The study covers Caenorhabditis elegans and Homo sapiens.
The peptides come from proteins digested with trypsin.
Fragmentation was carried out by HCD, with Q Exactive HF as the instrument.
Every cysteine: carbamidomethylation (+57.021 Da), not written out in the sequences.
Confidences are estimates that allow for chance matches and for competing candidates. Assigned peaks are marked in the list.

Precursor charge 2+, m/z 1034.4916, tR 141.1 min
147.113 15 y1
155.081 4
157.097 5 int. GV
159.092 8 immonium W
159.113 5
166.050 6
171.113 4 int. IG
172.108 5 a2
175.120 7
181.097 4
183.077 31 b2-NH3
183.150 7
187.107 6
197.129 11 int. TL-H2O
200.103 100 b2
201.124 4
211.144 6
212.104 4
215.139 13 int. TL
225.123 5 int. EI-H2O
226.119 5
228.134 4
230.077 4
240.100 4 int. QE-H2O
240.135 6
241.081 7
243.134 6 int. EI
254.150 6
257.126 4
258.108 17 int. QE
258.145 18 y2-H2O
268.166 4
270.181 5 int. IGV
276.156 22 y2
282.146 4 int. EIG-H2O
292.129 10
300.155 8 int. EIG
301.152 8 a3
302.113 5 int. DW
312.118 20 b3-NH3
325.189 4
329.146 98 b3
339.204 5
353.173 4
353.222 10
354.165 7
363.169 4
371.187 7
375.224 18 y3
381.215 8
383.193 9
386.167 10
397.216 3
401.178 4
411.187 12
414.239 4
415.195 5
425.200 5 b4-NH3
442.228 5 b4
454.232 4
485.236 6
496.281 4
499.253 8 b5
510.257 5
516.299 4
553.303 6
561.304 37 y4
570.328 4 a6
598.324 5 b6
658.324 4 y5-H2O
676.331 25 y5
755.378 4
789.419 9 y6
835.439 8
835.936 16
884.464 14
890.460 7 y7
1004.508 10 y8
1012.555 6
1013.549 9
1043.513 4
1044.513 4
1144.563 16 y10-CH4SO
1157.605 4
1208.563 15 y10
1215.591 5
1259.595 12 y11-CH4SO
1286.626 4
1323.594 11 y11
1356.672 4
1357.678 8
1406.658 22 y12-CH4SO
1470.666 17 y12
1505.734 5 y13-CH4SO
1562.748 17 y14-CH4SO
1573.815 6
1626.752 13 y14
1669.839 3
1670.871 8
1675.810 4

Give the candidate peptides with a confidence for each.
AQEIGVFDGM[Oxidation]NTLDWVEK
Estimated confidence: 0.99

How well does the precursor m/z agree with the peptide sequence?
Against the calculated m/z of 1034.4882, the error is +3.3 ppm.